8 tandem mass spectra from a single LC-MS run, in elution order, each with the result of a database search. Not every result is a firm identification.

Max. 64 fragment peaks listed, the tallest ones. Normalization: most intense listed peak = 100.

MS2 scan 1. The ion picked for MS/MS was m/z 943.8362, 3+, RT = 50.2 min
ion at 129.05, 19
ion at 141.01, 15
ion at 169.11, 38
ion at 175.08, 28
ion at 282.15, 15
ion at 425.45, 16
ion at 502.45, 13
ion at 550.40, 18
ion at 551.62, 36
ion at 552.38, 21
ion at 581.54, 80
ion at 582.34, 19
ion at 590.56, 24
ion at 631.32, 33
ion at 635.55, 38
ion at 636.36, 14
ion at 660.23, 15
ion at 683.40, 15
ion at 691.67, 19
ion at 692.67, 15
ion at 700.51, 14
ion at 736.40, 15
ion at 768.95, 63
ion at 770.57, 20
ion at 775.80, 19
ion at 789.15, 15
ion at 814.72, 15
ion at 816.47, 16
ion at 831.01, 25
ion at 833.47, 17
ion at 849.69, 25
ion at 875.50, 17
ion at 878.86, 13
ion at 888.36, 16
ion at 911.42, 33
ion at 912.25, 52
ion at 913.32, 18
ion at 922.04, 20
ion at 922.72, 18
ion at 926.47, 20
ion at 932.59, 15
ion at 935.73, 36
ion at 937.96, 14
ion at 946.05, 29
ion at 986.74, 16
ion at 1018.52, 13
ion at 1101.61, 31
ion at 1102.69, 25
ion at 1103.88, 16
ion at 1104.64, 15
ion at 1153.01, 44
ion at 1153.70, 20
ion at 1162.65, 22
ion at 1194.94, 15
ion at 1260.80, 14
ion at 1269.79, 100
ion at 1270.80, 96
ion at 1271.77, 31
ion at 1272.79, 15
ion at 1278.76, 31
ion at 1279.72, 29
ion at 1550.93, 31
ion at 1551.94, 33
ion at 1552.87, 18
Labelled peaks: 141.01 (b2-H2O); 175.08 (y1); 425.45 (b9^2); 550.40 (b6-H2O); 551.62 (y9^2); 590.56 (b13^2); 635.55 (y11^2); 736.40 (b8); 775.80 (y14^2); 816.47 (y15-H2O^2); 849.69 (b9); 875.50 (y7); 937.96 (precursor-H2O^3); 946.05 (y18-H2O^2); 1101.61 (y9); 1102.69 (y9+i); 1162.65 (b13-NH3); 1260.80 (b14-H2O); 1269.79 (y11); 1270.80 (y11+i); 1278.76 (b14); 1279.72 (b14+i); 1550.93 (y14); 1551.94 (y14+i)
Proposed peptides:
1. TGGSKHPAIATASVPALPAPETLNDEKR picked at isotope +1 (prob. 90%)
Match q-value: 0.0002 | Organism: Toxoplasma gondii | Neutral mass: 2828.487 Da (M+1 peak)

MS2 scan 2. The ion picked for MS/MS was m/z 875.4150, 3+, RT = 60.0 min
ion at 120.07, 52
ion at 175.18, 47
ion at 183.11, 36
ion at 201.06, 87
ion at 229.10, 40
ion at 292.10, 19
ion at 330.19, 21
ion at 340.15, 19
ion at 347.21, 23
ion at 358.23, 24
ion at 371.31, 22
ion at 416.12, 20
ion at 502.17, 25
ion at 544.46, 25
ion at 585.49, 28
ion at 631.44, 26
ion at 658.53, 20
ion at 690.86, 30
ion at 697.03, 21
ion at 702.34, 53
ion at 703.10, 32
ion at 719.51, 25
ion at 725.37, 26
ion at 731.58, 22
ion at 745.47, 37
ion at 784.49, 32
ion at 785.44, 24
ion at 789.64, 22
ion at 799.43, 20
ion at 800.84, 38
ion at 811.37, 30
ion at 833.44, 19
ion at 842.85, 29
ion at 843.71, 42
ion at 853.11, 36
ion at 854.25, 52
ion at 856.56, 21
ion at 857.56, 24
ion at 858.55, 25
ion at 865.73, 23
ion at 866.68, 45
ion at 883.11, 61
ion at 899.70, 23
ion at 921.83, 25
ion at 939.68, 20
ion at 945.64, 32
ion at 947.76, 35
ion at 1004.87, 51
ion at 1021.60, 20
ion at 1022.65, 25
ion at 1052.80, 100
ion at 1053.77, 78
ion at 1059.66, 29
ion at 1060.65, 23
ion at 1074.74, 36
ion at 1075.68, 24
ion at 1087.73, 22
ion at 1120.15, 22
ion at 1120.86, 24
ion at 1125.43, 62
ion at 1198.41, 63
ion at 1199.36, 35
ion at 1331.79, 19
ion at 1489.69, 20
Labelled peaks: 120.07 (immonium F); 175.18 (y1); 201.06 (a2); 229.10 (b2); 358.23 (b3-H2O); 502.17 (b5-H2O); 544.46 (y10^2); 745.47 (y14^2); 784.49 (y7); 799.43 (y22^3); 854.25 (b16-H2O^2); 883.11 (y16^2); 899.70 (y8); 947.76 (y17^2); 1052.80 (y19^2); 1087.73 (y10 or y20-NH3^2); 1198.41 (y22^2); 1331.79 (y12); 1489.69 (y14)
Proposed peptides:
1. EVFGSPLEFQSAEDSTDSSGLHKR picked at isotope +1 (prob. 90%)
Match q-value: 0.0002 | Organism: Toxoplasma gondii | Neutral mass: 2623.223 Da (M+1 peak)

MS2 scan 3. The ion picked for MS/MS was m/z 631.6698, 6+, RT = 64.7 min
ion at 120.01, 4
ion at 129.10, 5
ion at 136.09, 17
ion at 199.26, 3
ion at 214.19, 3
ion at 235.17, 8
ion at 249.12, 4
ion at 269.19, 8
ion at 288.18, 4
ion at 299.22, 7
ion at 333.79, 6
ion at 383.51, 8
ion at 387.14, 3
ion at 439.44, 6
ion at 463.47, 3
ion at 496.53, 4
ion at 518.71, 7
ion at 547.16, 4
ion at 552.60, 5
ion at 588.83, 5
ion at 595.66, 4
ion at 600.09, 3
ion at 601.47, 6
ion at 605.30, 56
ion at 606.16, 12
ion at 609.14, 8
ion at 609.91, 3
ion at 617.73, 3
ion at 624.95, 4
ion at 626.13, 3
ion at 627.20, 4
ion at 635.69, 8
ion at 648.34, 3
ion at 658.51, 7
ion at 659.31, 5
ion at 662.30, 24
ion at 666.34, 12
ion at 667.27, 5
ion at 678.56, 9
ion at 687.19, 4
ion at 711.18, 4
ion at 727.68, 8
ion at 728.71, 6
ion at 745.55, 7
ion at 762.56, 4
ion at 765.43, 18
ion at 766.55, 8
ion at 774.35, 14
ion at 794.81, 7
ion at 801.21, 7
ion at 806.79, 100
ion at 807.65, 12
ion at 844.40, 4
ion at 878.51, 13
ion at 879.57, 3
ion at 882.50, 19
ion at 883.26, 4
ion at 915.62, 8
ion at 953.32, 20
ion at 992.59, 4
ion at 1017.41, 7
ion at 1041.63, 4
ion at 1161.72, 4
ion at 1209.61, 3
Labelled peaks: 136.09 (immonium Y); 269.19 (b5^2); 333.79 (b6^2); 383.51 (b7^2); 648.34 (b6-H2O); 658.51 (y12^2); 662.30 (y5); 666.34 (b6); 667.27 (b6+i); 678.56 (y18^3); 765.43 (b7); 766.55 (b7+i); 774.35 (y21^3); 806.79 (y22^3); 878.51 (b8); 879.57 (b8+i); 882.50 (y25^3); 915.62 (y26^3); 953.32 (y17^2); 1041.63 (b9)
Proposed peptides:
1. HSSPQEVLYVGGIPSTVKPQQVHVLGPTVSDESRR picked at isotope +1 (prob. 95%)
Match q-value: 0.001 | Neutral mass: 3783.975 Da (M+1 peak)

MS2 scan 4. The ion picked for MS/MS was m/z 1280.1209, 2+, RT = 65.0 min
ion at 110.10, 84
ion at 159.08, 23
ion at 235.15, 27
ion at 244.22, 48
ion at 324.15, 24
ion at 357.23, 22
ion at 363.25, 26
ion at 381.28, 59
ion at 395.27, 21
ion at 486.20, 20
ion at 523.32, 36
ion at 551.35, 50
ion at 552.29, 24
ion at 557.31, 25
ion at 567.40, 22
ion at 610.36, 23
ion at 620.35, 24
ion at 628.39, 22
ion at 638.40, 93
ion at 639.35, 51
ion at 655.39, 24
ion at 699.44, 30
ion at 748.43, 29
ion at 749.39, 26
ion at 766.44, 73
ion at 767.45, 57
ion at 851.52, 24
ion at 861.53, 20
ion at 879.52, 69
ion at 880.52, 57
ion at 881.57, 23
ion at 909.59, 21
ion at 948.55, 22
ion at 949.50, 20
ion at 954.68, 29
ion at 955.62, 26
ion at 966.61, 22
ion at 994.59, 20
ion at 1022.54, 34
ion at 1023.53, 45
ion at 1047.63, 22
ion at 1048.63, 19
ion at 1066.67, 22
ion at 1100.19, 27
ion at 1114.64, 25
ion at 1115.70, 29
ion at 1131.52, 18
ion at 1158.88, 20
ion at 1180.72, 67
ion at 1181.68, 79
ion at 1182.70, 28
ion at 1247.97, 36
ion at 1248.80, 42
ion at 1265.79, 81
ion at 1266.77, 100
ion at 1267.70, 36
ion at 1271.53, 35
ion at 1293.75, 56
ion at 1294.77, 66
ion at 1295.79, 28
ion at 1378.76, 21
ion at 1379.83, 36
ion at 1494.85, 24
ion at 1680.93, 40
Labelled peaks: 110.10 (immonium H); 159.08 (immonium W); 244.22 (y2); 363.25 (y3-H2O); 381.28 (y3); 523.32 (a6); 551.35 (b6); 552.29 (b6+i); 567.40 (y4); 610.36 (a7); 620.35 (b7-H2O); 638.40 (y5 or b7); 748.43 (b8-H2O); 766.44 (b8); 851.52 (a9); 861.53 (b9-H2O); 879.52 (b9); 909.59 (y8); 948.55 (b10-H2O); 966.61 (b10); 1047.63 (b11-H2O); 1180.72 (b12); 1265.79 (y12); 1271.53 (precursor-NH3^2); 1293.75 (b13); 1378.76 (y13)
Proposed peptides:
1. GALGDHSQISVDIPSGDEAAAWHPK picked at isotope +1 (prob. 99%)
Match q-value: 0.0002 | Organism: Toxoplasma gondii | Neutral mass: 2558.227 Da (M+1 peak)

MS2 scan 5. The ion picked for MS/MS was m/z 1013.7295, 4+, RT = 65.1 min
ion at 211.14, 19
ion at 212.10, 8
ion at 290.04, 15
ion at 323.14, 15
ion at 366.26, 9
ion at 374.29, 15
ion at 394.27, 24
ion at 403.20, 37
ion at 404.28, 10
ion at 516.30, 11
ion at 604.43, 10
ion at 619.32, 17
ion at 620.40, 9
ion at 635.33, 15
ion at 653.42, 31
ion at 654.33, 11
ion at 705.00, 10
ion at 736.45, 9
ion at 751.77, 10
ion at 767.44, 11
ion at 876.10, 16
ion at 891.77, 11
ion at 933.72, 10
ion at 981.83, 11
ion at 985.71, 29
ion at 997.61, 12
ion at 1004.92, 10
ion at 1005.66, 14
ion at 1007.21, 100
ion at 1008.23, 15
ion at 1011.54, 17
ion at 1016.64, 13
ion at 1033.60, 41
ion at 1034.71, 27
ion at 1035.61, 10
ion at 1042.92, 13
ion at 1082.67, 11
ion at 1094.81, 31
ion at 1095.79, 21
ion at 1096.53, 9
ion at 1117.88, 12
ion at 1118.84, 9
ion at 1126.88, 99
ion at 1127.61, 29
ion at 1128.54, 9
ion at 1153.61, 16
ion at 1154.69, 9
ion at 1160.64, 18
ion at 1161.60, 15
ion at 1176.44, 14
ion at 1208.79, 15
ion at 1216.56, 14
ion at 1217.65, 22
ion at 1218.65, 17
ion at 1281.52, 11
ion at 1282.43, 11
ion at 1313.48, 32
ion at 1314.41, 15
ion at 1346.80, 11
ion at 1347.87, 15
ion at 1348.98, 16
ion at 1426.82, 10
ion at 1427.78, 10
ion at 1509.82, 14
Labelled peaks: 211.14 (b2-H2O); 619.32 (y5); 620.40 (y5+i); 635.33 (b6-H2O); 653.42 (b6); 654.33 (b6+i); 876.10 (y25^3); 1007.21 (y29^3); 1011.54 (y9); 1033.60 (b10); 1034.71 (b10+i); 1082.67 (y10); 1126.88 (b22^2 or y22^2); 1153.61 (y11); 1154.69 (y11+i); 1313.48 (y25^2); 1348.98 (y26^2); 1426.82 (b14); 1427.78 (b14+i); 1509.82 (y29^2)
Proposed peptides:
1. EVEGHTPPSVPPQAPLYPAGNIDSGSYHAASM(+15.99)SAPYSPR picked at isotope +1 (prob. 65%)
2. EVEGHTPPSVPPQAPLYPAGN(+0.98)IDSGSYHAASM(+15.99)SAPYSPR (prob. 20%)
Organism: Toxoplasma gondii | Neutral mass: 4050.889 Da (M+1 peak)

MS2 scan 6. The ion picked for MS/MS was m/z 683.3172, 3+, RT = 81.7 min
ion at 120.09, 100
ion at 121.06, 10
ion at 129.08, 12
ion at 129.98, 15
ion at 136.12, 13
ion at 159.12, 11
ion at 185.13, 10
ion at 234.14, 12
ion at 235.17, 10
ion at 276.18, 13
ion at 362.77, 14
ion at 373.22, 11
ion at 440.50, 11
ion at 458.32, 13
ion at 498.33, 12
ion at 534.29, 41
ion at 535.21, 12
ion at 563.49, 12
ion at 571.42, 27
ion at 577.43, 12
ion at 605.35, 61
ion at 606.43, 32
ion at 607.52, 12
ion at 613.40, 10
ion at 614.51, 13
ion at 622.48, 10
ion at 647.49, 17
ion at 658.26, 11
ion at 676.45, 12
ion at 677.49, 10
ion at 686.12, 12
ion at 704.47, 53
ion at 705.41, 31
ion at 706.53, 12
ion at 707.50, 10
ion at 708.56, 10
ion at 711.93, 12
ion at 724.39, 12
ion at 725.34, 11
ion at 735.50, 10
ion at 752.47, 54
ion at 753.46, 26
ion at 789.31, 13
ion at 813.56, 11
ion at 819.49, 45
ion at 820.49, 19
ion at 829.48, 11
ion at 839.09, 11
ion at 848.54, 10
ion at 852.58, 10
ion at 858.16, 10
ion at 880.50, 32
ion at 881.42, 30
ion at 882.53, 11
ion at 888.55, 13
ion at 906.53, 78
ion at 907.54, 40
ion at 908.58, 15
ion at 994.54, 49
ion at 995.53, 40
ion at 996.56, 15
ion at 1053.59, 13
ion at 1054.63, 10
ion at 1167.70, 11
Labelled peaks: 120.09 (immonium F); 159.12 (immonium W); 276.18 (y2); 458.32 (b3); 534.29 (y5); 535.21 (y5+i); 571.42 (b8^2); 577.43 (a4); 605.35 (b4); 606.43 (b4+i); 647.49 (y6); 704.47 (y7); 705.41 (y7+i); 752.47 (b5); 753.46 (b5+i); 819.49 (y8); 820.49 (y8+i); 858.16 (b14^2); 880.50 (b6); 888.55 (y15^2 or y9-H2O); 906.53 (y9); 907.54 (y9+i); 994.54 (b7); 1053.59 (y10); 1054.63 (y10+i); 1167.70 (y11)
Proposed peptides:
1. DRWFFQNFSDGLSNGEK picked at isotope +1 (prob. 99%)
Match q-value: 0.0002 | Organism: Toxoplasma gondii | Neutral mass: 2046.930 Da (M+1 peak)

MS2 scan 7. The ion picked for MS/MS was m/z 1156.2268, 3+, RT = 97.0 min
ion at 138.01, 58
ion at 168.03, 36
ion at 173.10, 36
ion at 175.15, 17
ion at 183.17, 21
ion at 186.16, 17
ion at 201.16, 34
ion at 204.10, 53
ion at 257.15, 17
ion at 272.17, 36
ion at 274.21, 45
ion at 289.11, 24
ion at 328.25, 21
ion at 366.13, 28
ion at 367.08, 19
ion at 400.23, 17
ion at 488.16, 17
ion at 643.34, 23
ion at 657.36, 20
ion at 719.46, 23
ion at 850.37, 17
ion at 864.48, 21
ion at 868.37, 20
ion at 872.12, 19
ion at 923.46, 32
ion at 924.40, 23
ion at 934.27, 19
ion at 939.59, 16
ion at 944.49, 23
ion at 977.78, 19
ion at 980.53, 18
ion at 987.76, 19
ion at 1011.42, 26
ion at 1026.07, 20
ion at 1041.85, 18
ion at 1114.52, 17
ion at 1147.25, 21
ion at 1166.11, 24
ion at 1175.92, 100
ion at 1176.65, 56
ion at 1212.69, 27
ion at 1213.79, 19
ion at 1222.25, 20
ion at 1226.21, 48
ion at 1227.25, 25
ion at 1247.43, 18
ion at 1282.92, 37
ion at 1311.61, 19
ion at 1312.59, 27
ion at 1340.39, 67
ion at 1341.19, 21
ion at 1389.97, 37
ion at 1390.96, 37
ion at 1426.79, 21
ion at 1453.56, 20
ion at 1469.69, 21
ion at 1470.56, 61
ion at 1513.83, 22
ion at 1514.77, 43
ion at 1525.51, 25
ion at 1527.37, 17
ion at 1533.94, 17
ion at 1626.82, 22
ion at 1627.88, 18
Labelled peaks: 173.10 (a2); 175.15 (y1); 183.17 (b2-H2O); 201.16 (b2); 272.17 (y2 or b3); 400.23 (b4); 657.36 (y7-H2O); 923.46 (y9); 924.40 (y9+i); 980.53 (y28^3); 1175.92 (y23^2); 1212.69 (y12); 1213.79 (y12+i); 1226.21 (y24^2); 1282.92 (y25^2); 1311.61 (y13); 1340.39 (y26^2); 1389.97 (y27^2); 1426.79 (y14); 1469.69 (y28^2); 1533.94 (y29^2); 1626.82 (y16); 1627.88 (y16+i)
Proposed peptides:
1. TVAQQC(+57.02)VDLTPAYAAHLLSDVSSDTFSGASTPR picked at isotope +1 (prob. 98%)
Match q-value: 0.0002 | Organism: Toxoplasma gondii | Neutral mass: 3465.659 Da (M+1 peak)

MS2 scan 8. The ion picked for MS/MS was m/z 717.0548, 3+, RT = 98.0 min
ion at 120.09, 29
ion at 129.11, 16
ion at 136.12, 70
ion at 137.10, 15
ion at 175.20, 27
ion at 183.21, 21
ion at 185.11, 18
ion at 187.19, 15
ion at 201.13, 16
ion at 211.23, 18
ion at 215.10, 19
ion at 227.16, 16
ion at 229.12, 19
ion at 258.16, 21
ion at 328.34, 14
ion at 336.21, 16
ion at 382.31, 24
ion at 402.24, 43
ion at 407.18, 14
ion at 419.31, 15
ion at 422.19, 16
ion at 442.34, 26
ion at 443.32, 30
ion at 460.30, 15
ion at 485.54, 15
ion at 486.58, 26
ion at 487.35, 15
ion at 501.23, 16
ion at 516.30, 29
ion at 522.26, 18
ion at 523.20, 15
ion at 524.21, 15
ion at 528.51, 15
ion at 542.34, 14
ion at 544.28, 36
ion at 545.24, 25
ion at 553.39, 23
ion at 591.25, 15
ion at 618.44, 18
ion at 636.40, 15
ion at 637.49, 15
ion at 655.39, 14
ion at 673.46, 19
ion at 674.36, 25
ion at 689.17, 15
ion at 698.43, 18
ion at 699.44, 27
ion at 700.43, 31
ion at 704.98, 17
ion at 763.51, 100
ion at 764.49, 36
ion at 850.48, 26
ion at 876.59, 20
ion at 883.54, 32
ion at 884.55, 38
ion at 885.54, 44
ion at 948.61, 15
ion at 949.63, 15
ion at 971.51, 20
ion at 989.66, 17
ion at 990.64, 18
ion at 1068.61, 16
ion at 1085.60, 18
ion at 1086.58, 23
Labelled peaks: 120.09 (immonium F); 136.12 (immonium Y); 175.20 (y1); 382.31 (y7^2); 402.24 (b9^2); 553.39 (y5); 618.44 (b7); 673.46 (y13^2); 763.51 (y7); 764.49 (y7+i); 876.59 (y8); 884.55 (b10-H2O); 885.54 (b10-NH3); 971.51 (b11-H2O or y9-H2O); 989.66 (y9)
Proposed peptides:
1. SASGFPAANVSVALLPLYASGR picked at isotope +1 (prob. 65%)
Neutral mass: 2148.143 Da (M+1 peak)

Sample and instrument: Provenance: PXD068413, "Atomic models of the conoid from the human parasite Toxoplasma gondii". Organism of origin: Toxoplasma gondii. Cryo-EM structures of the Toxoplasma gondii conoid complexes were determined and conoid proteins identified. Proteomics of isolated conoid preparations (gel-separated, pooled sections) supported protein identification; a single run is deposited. Digestion enzyme: trypsin. The instrument was Orbitrap Eclipse. Low-resolution MS/MS; allow 0.5 m/z on fragment masses.